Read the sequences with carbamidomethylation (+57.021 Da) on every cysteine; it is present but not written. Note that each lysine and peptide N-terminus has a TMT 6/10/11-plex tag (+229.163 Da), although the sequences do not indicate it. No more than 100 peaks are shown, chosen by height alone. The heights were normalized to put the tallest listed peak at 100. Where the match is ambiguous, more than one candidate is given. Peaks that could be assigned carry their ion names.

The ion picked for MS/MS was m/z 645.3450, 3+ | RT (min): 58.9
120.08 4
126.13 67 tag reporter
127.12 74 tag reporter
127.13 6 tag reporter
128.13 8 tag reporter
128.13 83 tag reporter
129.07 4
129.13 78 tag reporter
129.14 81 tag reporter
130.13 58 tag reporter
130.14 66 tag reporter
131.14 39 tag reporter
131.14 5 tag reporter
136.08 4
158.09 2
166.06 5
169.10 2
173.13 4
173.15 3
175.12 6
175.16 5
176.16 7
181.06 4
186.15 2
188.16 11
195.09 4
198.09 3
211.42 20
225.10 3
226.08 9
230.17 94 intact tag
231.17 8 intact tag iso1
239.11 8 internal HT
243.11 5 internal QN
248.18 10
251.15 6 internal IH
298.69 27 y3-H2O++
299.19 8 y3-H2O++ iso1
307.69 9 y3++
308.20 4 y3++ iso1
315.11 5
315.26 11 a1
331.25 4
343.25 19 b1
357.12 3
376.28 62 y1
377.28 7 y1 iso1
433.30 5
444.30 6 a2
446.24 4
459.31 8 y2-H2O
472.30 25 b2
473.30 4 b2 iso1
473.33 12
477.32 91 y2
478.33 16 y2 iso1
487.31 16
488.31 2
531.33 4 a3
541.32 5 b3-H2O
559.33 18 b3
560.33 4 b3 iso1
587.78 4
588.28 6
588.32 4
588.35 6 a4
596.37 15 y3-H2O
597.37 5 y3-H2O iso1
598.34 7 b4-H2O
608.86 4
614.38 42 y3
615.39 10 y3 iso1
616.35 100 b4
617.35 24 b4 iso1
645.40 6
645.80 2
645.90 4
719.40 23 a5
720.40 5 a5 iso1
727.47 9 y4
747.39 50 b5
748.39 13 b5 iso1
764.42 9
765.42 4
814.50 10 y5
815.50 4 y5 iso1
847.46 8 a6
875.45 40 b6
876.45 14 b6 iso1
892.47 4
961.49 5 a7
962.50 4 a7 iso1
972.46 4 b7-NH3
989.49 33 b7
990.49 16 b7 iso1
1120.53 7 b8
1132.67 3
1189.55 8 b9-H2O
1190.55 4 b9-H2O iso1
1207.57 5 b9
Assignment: LESGMQNMSIHTK, probability 99%
Modified residues: only the fixed ones | Monoisotopic mass: 1933.0167 Da | Mass error: -1.8 ppm | Explained intensity: 87% | Taxon: Mus musculus | Residues whose order the peaks leave open: none

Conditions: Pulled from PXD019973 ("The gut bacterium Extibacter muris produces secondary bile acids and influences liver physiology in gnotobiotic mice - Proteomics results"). The sample was prepared from Mus musculus. Conditions of this sample: material: liver. The proteins were cleaved with trypsin. Tandem mass spectra were obtained on Q Exactive HF.